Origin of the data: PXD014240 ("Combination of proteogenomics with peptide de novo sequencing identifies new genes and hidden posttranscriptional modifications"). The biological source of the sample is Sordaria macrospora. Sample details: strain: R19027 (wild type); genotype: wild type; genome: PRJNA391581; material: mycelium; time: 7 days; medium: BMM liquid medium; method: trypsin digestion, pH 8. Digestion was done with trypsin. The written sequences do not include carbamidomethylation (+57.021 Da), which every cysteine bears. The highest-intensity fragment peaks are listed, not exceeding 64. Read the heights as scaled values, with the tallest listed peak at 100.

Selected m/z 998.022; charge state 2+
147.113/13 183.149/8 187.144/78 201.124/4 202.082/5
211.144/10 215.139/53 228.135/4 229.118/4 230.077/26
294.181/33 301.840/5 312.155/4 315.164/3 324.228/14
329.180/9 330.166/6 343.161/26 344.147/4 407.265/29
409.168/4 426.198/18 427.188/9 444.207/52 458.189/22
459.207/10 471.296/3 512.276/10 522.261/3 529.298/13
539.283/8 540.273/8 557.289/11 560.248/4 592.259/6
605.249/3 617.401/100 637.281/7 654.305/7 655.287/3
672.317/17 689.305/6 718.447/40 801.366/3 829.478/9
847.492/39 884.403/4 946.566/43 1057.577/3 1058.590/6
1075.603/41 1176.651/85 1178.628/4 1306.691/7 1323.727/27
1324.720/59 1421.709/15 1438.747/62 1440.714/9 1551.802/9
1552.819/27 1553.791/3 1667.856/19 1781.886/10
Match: TLNDLDFTEVETPILFK, probability 99%
Calculated monoisotopic mass: 1994.0248 Da
Explained intensity: 83%
Measured neutral mass: 1994.029 Da
Explained peaks:
y1	147.113
int(PI-CO)	183.149
a2	187.144
int(DL-CO)	201.124
int(ND-CO)	202.082
int(PI)	211.144
b2	215.139
int(LN)	228.135
int(DL)	229.118
int(ND)	230.077
y2	294.181
b3-NH3	312.155
int(PIL)	324.228
b3	329.180
int(TEV)	330.166
int(LND)	343.161
int(DLD)	344.147
y3	407.265
b4-H2O	426.198
b4-NH3	427.188
b4	444.207
int(NDLD)	458.189
int(TEVE)	459.207
int(PILF)	471.296
y9-H2O²⁺	529.298
b5-H2O	539.283
b5-NH3	540.273
b5	557.289
y5	617.401
b6-H2O	654.305
b6-NH3	655.287
b6	672.317
y6	718.447
b7-H2O	801.366
y7-H2O	829.478
y7	847.492
y8	946.566
y9-H2O	1057.577
y9	1075.603
y10	1176.651
y11-NH3	1306.691
y11	1323.727
y12-NH3	1421.709
y12	1438.747